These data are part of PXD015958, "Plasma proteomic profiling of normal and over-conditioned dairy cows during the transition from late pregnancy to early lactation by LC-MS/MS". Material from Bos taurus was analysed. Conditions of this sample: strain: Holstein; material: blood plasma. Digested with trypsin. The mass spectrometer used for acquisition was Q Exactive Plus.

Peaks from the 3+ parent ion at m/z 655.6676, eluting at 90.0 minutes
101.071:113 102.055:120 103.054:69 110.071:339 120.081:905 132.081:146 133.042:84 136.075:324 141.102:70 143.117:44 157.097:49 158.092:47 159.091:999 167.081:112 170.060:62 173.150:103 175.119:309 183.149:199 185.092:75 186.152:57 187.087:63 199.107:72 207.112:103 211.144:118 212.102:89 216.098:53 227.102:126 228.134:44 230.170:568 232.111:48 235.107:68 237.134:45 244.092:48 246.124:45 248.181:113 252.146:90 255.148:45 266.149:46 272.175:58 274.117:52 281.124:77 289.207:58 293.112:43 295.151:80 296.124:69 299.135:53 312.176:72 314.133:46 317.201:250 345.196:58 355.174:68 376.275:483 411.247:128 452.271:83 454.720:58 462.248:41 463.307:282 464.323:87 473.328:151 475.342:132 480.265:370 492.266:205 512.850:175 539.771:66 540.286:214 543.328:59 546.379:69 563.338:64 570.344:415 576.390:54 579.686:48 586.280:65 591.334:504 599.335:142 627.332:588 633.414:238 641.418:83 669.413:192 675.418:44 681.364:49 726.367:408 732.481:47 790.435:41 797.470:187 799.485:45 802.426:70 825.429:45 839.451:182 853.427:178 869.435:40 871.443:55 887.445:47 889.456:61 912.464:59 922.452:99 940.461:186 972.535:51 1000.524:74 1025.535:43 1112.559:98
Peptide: (tmt)-SYFPESWLWEVHR
Match probability: 99%
Alternative assignments: none
Calculated mass: 1963.9784 Da | Precursor error: +1.3 ppm | Matched intensity: 53% | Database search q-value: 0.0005 | Protein's organism: Bos taurus
Peak annotations: 159.091: imm(W); 120.081: imm(F); 627.332: b3+; 230.170: cleaved tag; 726.367: y5+; 480.265: b2+; 110.071: imm(H); 136.075: imm(Y); 175.119: y1+; 317.201: b1+; 540.286: y4+; 940.461: b6+; 839.451: y6+; 853.427: b5+; 599.335: a3+; 411.247: y3+; 227.102: PE internal; 102.055: imm(E); 922.452: b6-H2O+; 1112.559: y8+; 452.271: a2+; 295.151: y2-NH3+; 312.176: y2+; 199.107: PE-CO internal; 296.124: PES-H2O internal; 355.174: y5-NH3++; 912.464: a6+; 289.207: a1+; 274.117: SW internal; 158.092: y1-NH3+; 314.133: PES internal; 246.124: SW-CO internal; 237.134: VH internal; 825.429: a5+; 1025.535: y7+; 462.248: b2-H2O+